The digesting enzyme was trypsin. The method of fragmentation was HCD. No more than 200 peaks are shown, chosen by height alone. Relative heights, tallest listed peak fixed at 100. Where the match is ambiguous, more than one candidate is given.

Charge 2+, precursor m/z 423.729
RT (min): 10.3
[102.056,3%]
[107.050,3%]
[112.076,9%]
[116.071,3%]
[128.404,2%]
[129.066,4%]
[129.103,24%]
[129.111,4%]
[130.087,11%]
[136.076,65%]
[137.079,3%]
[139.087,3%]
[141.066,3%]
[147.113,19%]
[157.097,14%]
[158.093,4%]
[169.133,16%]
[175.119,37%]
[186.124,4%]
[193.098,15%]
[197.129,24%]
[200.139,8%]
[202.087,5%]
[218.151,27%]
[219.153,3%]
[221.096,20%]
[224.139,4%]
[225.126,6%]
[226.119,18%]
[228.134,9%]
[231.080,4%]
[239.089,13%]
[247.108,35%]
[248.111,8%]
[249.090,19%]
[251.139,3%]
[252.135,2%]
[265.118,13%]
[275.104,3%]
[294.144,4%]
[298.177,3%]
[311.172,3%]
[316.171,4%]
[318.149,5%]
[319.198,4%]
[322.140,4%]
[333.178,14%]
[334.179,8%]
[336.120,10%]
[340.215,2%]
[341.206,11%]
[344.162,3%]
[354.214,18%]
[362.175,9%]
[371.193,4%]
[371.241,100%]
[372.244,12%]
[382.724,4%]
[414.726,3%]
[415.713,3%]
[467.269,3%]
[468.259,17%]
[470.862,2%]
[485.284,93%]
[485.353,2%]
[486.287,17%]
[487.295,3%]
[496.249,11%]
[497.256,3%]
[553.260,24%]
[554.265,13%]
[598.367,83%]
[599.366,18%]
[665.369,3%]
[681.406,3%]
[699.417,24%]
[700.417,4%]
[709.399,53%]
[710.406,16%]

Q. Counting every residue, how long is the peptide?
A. Its length is 7 residues.

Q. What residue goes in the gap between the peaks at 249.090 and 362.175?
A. Difference 113.085, in line with leucine or isoleucine (L/I) (residue mass 113.084).

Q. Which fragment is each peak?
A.
y1+ 175.12
y3+ 371.24
y4+ 485.28
y5+ 598.37
y6+ 699.42
b2+ 249.09
b3+ 362.18
y1-NH3+ 158.09
y3-NH3+ 354.21
y4-NH3+ 468.26
y6-H2O+ 681.41
y6-H2O++ 341.21
b2-H2O+ 231.08
b3-CH4SO+ 298.18
b3-H2O+ 344.16
a2+ 221.10
p-H2O++ 414.73
internal-PV-CO 169.13
internal-PV 197.13
internal-LN-CO 200.14
internal-LN 228.13
internal-NPV 311.17
y3+ isotope 372.24
y4+ isotope 486.29
y4+ 2nd isotope 487.30
y5+ isotope 599.37
y6+ isotope 700.42

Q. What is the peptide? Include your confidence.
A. M(+15.99)TLNPVR
Estimated probability: 99%

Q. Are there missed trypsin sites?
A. It has none.

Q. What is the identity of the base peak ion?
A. The identity of the m/z 371.241 peak is y3+: the last 3 residues (PVR), charge 1+.

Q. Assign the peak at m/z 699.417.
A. The peak at m/z 699.417 comes from y6+, that is, the last 6 residues (TLNPVR), charge 1+.

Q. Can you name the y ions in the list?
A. y1, y3, y4, y5 and y6.